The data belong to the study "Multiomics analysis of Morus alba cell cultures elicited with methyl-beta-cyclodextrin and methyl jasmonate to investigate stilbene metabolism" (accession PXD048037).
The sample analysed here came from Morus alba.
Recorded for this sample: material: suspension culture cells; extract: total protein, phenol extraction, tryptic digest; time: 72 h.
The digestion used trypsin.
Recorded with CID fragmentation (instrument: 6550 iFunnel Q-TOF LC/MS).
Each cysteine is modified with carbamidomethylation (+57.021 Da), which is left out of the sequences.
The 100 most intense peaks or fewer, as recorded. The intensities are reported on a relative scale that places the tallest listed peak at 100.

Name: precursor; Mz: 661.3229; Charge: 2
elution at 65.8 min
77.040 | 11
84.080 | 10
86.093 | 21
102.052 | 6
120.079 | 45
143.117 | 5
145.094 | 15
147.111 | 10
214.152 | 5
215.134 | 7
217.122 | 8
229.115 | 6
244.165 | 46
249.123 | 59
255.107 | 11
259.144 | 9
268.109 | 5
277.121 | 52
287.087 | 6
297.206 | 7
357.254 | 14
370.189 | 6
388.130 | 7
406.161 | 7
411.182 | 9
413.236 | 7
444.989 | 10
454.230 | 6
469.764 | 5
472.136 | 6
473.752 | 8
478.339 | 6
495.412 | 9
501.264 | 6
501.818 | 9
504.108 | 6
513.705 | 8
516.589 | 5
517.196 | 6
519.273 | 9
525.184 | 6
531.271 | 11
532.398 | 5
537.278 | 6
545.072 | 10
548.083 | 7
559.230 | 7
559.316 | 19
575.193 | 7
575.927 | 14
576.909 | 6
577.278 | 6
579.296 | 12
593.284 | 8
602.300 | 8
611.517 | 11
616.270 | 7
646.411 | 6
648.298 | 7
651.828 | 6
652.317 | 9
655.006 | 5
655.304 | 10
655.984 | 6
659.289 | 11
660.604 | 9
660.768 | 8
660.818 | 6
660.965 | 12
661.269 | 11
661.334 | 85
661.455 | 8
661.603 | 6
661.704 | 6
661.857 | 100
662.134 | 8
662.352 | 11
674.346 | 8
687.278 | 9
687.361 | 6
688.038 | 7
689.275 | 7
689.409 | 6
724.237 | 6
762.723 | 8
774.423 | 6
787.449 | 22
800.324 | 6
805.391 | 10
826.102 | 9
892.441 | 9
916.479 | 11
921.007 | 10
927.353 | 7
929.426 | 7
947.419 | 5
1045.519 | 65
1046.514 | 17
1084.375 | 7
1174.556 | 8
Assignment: unidentified
Neutral mass: 1320.631 Da